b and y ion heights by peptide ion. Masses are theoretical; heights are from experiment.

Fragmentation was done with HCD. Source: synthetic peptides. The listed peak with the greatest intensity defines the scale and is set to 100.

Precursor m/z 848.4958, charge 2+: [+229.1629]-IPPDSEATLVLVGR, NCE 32
• m/z:175.119 i:4 label:y1
• m/z:232.140 i:2 label:y2
• m/z:331.209 i:2 label:y3
• m/z:343.254 i:100 label:b1
• m/z:440.307 i:3 label:b2
• m/z:444.293 i:2 label:y4
• m/z:543.361 i:2 label:y5
• m/z:628.846 i:5 label:y12^2
• m/z:652.387 i:7 label:b4
• m/z:656.445 i:1 label:y6
• m/z:677.372 i:73 label:y13^2
• m/z:757.493 i:2 label:y7
• m/z:828.530 i:4 label:y8
• m/z:868.461 i:1 label:b6
• m/z:957.573 i:1 label:y9
• m/z:1044.605 i:13 label:y10
• m/z:1153.630 i:1 label:b9
• m/z:1159.632 i:4 label:y11
• m/z:1252.699 i:1 label:b10
• m/z:1256.684 i:7 label:y12
• m/z:1353.737 i:64 label:y13

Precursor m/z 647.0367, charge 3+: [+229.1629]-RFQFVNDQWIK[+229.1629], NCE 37
• m/z:193.639 i:2 label:b1^2
• m/z:267.173 i:1 label:b2^2
• m/z:331.203 i:7 label:b3^2
• m/z:376.276 i:75 label:y1
• m/z:386.271 i:4 label:b1
• m/z:404.737 i:10 label:b4^2
• m/z:454.271 i:10 label:b5^2
• m/z:489.360 i:63 label:y2
• m/z:511.293 i:15 label:b6^2
• m/z:568.806 i:100 label:b7^2
• m/z:632.835 i:30 label:b8^2
• m/z:661.398 i:4 label:b3
• m/z:675.439 i:36 label:y3
• m/z:703.885 i:4 label:y9^2
• m/z:725.875 i:9 label:b9^2
• m/z:782.417 i:3 label:b10^2
• m/z:803.498 i:17 label:y4
• m/z:808.467 i:6 label:b4
• m/z:907.535 i:6 label:b5
• m/z:918.525 i:6 label:y5
• m/z:1021.578 i:5 label:b6
• m/z:1032.568 i:7 label:y6
• m/z:1131.636 i:1 label:y7
• m/z:1136.605 i:22 label:b7
• m/z:1264.664 i:13 label:b8
• m/z:1406.763 i:2 label:y9
• m/z:1450.743 i:2 label:b9

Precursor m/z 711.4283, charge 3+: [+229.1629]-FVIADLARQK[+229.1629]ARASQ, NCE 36
• m/z:147.076 i:3 label:y1
• m/z:377.239 i:14 label:b1
• m/z:476.307 i:12 label:b2
• m/z:532.284 i:1 label:y5
• m/z:558.342 i:4 label:b8^2
• m/z:589.391 i:6 label:b3
• m/z:622.873 i:3 label:y9^2
• m/z:660.428 i:4 label:b4
• m/z:679.415 i:100 label:y10^2
• m/z:736.928 i:2 label:y11^2
• m/z:772.447 i:3 label:y12^2
• m/z:775.455 i:43 label:b5
• m/z:828.989 i:8 label:y13^2
• m/z:836.519 i:2 label:b11^2
• m/z:878.523 i:11 label:y14^2
• m/z:888.539 i:2 label:b6
• m/z:889.542 i:1 label:y6
• m/z:959.576 i:2 label:b7
• m/z:1017.600 i:2 label:y7

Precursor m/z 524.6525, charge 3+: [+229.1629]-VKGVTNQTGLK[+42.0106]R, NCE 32
• m/z:175.119 i:16 label:y1
• m/z:229.170 i:3 label:b2^2
• m/z:257.681 i:6 label:b3^2
• m/z:307.215 i:3 label:b4^2
• m/z:308.692 i:5 label:y5^2
• m/z:345.224 i:12 label:y2
• m/z:357.739 i:19 label:b5^2
• m/z:372.722 i:3 label:y6^2
• m/z:414.761 i:12 label:b6^2
• m/z:429.743 i:5 label:y7^2
• m/z:457.334 i:31 label:b2
• m/z:458.309 i:8 label:y3
• m/z:478.790 i:16 label:b7^2
• m/z:480.267 i:8 label:y8^2
• m/z:514.355 i:48 label:b3
• m/z:515.330 i:88 label:y4
• m/z:529.314 i:7 label:b8^2
• m/z:529.801 i:3 label:y9^2
• m/z:613.423 i:55 label:b4
• m/z:616.378 i:100 label:y5
• m/z:714.471 i:21 label:b5
• m/z:744.436 i:36 label:y6
• m/z:828.514 i:9 label:b6
• m/z:858.479 i:35 label:y7
• m/z:959.527 i:32 label:y8

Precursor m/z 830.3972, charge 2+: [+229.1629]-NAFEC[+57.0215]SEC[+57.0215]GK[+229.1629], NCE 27
• m/z:344.213 i:94 label:b1
• m/z:376.276 i:30 label:y1
• m/z:415.250 i:100 label:b2
• m/z:433.297 i:49 label:y2
• m/z:562.319 i:71 label:b3
• m/z:593.328 i:86 label:y3
• m/z:691.361 i:97 label:b4
• m/z:722.370 i:22 label:y4
• m/z:809.402 i:57 label:y5
• m/z:851.392 i:39 label:b5
• m/z:938.424 i:14 label:b6
• m/z:969.433 i:72 label:y6
• m/z:1067.467 i:37 label:b7
• m/z:1098.476 i:51 label:y7
• m/z:1227.497 i:16 label:b8
• m/z:1245.544 i:51 label:y8
• m/z:1284.519 i:9 label:b9
• m/z:1316.581 i:35 label:y9

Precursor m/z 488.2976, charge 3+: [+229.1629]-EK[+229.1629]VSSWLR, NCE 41
• m/z:175.119 i:100 label:y1
• m/z:288.203 i:7 label:y2
• m/z:358.739 i:13 label:b2^2
• m/z:359.213 i:15 label:b1
• m/z:408.273 i:12 label:b3^2
• m/z:451.789 i:35 label:b4^2
• m/z:474.282 i:6 label:y3
• m/z:495.305 i:70 label:b5^2
• m/z:552.840 i:12 label:y7^2
• m/z:561.314 i:8 label:y4
• m/z:588.345 i:21 label:b6^2
• m/z:644.887 i:13 label:b7^2
• m/z:648.346 i:20 label:y5
• m/z:716.471 i:4 label:b2
• m/z:747.415 i:12 label:y6
• m/z:815.539 i:2 label:b3
• m/z:902.571 i:3 label:b4
• m/z:989.603 i:8 label:b5

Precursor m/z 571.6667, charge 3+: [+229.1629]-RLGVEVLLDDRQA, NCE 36
• m/z:193.639 i:3 label:b1^2
• m/z:218.114 i:4 label:y2
• m/z:245.124 i:3 label:y4^2
• m/z:278.692 i:4 label:b3^2
• m/z:328.226 i:3 label:b4^2
• m/z:374.215 i:34 label:y3
• m/z:386.271 i:5 label:b1
• m/z:392.748 i:73 label:b5^2
• m/z:442.282 i:28 label:b6^2
• m/z:489.242 i:87 label:y4
• m/z:498.824 i:48 label:b7^2
• m/z:555.366 i:28 label:b8^2
• m/z:604.269 i:36 label:y5
• m/z:612.879 i:100 label:b9^2
• m/z:655.445 i:13 label:b4
• m/z:670.393 i:44 label:b10^2
• m/z:717.353 i:40 label:y6
• m/z:748.443 i:3 label:b11^2
• m/z:784.488 i:15 label:b5
• m/z:830.437 i:30 label:y7
• m/z:883.556 i:9 label:b6
• m/z:929.505 i:16 label:y8
• m/z:996.640 i:4 label:b7
• m/z:1058.548 i:4 label:y9

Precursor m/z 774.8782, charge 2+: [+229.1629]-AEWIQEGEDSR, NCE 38
• m/z:175.119 i:13 label:y1
• m/z:262.151 i:100 label:y2
• m/z:301.207 i:14 label:b1
• m/z:377.178 i:6 label:y3
• m/z:430.250 i:25 label:b2
• m/z:563.242 i:8 label:y5
• m/z:616.329 i:16 label:b3
• m/z:692.285 i:1 label:y6
• m/z:729.413 i:8 label:b4
• m/z:820.343 i:2 label:y7
• m/z:857.472 i:4 label:b5
• m/z:933.427 i:2 label:y8
• m/z:986.514 i:2 label:b6
• m/z:1119.506 i:3 label:y9
• m/z:1248.549 i:2 label:y10
• m/z:1287.605 i:2 label:b9

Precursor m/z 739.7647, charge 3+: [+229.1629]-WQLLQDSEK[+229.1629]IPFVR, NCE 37
• m/z:175.119 i:62 label:y1
• m/z:274.187 i:5 label:y2
• m/z:416.250 i:31 label:b1
• m/z:421.256 i:2 label:y3
• m/z:494.829 i:18 label:y6^2
• m/z:518.309 i:44 label:y4
• m/z:544.308 i:41 label:b2
• m/z:559.350 i:4 label:y7^2
• m/z:602.866 i:100 label:y8^2
• m/z:631.393 i:10 label:y5
• m/z:657.392 i:35 label:b3
• m/z:660.380 i:6 label:y9^2
• m/z:724.409 i:8 label:y10^2
• m/z:770.476 i:19 label:b4
• m/z:780.951 i:13 label:y11^2
• m/z:793.951 i:37 label:b9^2
• m/z:837.493 i:13 label:y12^2
• m/z:850.493 i:24 label:b10^2
• m/z:898.535 i:6 label:b5
• m/z:899.019 i:2 label:b11^2
• m/z:901.522 i:13 label:y13^2
• m/z:972.553 i:8 label:b12^2
• m/z:988.651 i:3 label:y6
• m/z:1013.562 i:24 label:b6
• m/z:1022.088 i:10 label:b13^2
• m/z:1100.594 i:2 label:b7
• m/z:1117.693 i:2 label:y7
• m/z:1204.725 i:5 label:y8
• m/z:1229.636 i:4 label:b8
• m/z:1319.752 i:4 label:y9
• m/z:1447.811 i:4 label:y10
• m/z:1560.895 i:3 label:y11
• m/z:1673.979 i:2 label:y12